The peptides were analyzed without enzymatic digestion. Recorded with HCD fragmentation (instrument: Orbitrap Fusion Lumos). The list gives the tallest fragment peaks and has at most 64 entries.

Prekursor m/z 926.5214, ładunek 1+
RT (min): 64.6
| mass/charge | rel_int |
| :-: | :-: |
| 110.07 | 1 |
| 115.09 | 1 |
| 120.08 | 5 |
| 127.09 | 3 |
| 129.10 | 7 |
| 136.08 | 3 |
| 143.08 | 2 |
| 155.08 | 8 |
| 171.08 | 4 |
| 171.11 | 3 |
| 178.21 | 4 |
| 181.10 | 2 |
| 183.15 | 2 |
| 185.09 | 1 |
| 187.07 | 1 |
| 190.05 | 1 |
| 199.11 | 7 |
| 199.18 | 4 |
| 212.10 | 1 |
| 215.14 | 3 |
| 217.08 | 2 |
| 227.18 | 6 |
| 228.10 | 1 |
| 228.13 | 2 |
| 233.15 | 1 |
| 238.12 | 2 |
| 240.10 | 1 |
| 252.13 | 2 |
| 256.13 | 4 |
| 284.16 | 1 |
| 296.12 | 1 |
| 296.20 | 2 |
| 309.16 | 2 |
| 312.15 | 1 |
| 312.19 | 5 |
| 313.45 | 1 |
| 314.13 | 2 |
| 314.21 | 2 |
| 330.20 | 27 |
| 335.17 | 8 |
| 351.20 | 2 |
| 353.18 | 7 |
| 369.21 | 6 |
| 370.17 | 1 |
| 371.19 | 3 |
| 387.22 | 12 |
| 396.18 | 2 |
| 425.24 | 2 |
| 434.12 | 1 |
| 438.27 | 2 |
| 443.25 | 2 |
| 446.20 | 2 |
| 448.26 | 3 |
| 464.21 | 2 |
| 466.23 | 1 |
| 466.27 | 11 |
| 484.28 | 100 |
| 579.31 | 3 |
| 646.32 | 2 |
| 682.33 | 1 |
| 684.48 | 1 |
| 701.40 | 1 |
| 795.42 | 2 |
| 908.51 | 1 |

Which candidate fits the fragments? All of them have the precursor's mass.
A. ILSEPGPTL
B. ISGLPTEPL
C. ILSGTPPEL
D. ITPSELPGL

A fits best. Ion types: b and y; matched: 8 for A, 1 for B, 3 for C and 3 for D.

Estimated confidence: 0.99
Peak assignments:
int. PG-CO 127.09
int. PG 155.08
int. PT-CO 171.11
int. PT-H2O 181.10
int. PT 199.11
a2 199.18
y2-H2O 215.14
int. SE 217.08
b2 227.18
y2 233.15
int. GPT-H2O 238.12
int. PGP 252.13
int. GPT 256.13
int. SEP-H2O 296.12
y3-H2O 312.19
int. SEP 314.13
b3 314.21
y3 330.20
int. PGPT 353.18
y4-H2O 369.21
y4 387.22
b4-H2O 425.24
b4 443.25
y5-H2O 466.27
y5 484.28
b6-H2O 579.31
y7-H2O 682.33
b8 795.42
prec-H2O 908.51